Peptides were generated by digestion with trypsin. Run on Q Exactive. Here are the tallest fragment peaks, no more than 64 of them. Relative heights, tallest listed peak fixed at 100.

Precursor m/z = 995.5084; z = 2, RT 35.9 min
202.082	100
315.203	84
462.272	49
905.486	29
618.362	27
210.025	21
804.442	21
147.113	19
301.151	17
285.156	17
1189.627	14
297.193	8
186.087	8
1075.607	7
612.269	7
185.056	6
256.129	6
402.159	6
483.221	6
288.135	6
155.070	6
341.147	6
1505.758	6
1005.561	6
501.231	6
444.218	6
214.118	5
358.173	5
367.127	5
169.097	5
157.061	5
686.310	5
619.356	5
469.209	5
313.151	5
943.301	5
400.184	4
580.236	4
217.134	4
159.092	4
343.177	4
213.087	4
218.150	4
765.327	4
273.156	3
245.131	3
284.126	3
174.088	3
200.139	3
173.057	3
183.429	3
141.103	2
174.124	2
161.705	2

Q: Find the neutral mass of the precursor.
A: 1989.002 Da [(m/z − 1.00728) × 2].

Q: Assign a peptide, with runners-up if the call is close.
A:
1. SNVGQTDVNAVTWGVFPAK - 99%

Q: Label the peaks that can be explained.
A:
internal PA-CO 141.103
y(1) 147.113
immonium W 159.092
internal PA 169.097
a(2) 174.088
b(2)-NH3 185.056
internal GQ 186.087
y(2)-H2O 200.139
b(2) 202.082
internal NV 214.118
internal FP-CO 217.134
y(2) 218.150
internal FP 245.131
a(3) 273.156
b(3)-NH3 284.126
internal VGQ 285.156
internal TW 288.135
y(3)-H2O 297.193
b(3) 301.151
y(3) 315.203
b(4)-NH3 341.147
internal WGV 343.177
b(4) 358.173
internal DVNA 400.184
internal GQTD 402.159
y(4) 462.272
b(5)-NH3 469.209
y(6) 618.362
y(7) 804.442
y(8) 905.486

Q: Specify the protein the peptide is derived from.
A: Methylenetetrahydrofolate reductase (LOC100782073, I1JZE1), residues 507 to 525; it is shared, with other genes numbering 1.

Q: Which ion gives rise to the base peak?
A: Identity of m/z 202.082: b(2) - the first 2 residues (SN), charge 1+.